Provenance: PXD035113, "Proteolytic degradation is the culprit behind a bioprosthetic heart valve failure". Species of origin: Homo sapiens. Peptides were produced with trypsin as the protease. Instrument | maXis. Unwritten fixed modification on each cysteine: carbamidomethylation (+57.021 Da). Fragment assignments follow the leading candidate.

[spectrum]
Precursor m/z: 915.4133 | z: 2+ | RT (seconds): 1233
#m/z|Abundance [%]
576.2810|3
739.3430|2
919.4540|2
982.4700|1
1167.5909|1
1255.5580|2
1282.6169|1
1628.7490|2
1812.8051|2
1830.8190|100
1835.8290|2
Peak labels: 576.2810 = y5 | 739.3430 = y6
Leading candidate: TTCWDGKLEYPTCAK (possible, 60%)
Observed mass: 1828.812 Da